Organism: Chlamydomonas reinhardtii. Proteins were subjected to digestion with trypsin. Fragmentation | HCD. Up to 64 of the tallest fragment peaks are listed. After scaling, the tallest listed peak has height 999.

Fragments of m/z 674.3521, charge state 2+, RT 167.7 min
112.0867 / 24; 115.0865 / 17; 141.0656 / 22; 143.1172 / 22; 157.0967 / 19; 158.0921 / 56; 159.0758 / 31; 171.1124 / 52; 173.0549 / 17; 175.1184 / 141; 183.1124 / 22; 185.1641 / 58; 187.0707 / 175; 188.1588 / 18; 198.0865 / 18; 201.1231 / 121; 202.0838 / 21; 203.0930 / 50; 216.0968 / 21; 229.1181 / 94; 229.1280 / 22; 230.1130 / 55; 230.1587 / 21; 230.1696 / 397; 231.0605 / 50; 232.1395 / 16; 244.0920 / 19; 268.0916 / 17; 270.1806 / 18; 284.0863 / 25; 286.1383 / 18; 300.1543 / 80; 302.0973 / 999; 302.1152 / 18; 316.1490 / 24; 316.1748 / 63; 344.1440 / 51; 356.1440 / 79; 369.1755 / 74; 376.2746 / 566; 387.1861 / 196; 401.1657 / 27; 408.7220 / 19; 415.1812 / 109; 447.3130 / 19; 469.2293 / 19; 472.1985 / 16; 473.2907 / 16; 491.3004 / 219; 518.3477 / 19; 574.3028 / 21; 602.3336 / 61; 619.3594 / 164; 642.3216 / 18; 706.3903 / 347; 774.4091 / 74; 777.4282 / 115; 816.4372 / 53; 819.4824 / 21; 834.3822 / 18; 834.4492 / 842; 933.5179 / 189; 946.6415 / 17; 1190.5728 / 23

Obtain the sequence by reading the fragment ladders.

The precursor m/z of 674.3521 at charge 2+ translates to a neutral mass of 1346.690 Da.

y ions: C-terminus first, starting mass water plus a proton (19.018):
y1 376.2746: +357.2568 = K(+229.16)
y2 491.3004: +115.0258 = D
y3 619.3594: +128.0590 = Q
y4 706.3903: +87.0309 = S
y5 777.4282: +71.0379 = A
y6 834.4492: +57.0210 = G
y7 933.5179: +99.0687 = V
From: last y ion; to: whole peptide (MH+); difference: 414.18 = an unresolved gap

From the N-terminus, the b series, with one proton (1.007) as its origin:
b? 187.0707: +186.0634 = a gap that may be W, or A + D, or E + G (this step gives no order)
b? 302.0973: +115.0266 = D
b? 415.1812: +113.0839 = L/I

Sequence with mass gaps: {186.0634}DLVGASQDK(+229.16). Each L may be isoleucine.

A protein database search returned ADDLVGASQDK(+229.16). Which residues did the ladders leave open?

The gap of 186.0634 is AD, calculated 186.064.
Peptide mass: 1346.688 Da (calculated).

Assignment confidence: very high
What each peak is: 157.0967: internal VG, 159.0758: a2, 187.0707: b2, 198.0865: internal SQ-H2O, 201.1231: internal DL-CO, 216.0968: internal SQ, 229.1181: internal DL, 230.1696: whole tag, 231.0605: internal DD, 244.0920: internal QD, 270.1806: internal LVG, 284.0863: b3-H2O, 302.0973: b3, 344.1440: internal DDL, 376.2746: y1, 387.1861: a4, 408.7220: y6-H2O²⁺, 415.1812: b4, 473.2907: y2-H2O, 491.3004: y2, 602.3336: y3-NH3, 619.3594: y3, 706.3903: y4, 777.4282: y5, 816.4372: y6-H2O, 834.4492: y6, 933.5179: y7